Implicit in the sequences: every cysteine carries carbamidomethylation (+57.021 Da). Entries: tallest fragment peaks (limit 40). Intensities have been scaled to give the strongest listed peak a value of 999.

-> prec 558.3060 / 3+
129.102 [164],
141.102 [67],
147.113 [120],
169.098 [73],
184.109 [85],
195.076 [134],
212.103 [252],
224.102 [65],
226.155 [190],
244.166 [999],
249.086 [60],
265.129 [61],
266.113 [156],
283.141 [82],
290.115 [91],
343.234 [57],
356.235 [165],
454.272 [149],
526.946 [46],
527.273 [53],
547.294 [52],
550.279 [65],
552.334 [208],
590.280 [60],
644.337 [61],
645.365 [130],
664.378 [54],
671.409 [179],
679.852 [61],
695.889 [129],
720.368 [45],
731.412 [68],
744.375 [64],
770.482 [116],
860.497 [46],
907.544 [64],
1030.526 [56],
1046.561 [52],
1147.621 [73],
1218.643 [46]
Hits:
* NPATGEPVHVAASVVPK (confident, 99%)
Molecular formula: C74H121N21O23
Precursor error: +1.0 ppm
Intensity explained: 74%
Cleavages seen: 10 of 16
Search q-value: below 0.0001
Protein match: DNA-binding protein HU-beta, NS1 (HU-1) (hupB, Q0RDK9)
Measured neutral mass: 1671.896 Da
Residues whose order the peaks leave open: N1-P2, G5-E6, P7-V8, A11-V14
Peak assignments:
129.102  y1-H2O
141.102  PA-CO internal
147.113  y1
169.098  PA internal
184.109  a2
195.076  b2-NH3
212.103  b2
226.155  y2-H2O
244.166  y2
265.129  b3-H2O
266.113  b3-NH3
283.141  b3
343.234  y3
454.272  y9²⁺
552.334  y11²⁺
645.365  y13²⁺
671.409  y7
695.889  y14²⁺
731.412  y15²⁺
770.482  y8
907.544  y9

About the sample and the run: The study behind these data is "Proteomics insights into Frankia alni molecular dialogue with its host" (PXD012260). Organism: Frankia alni ACN14a. For digestion, trypsin was used. Measurements were performed with Q Exactive as the instrument.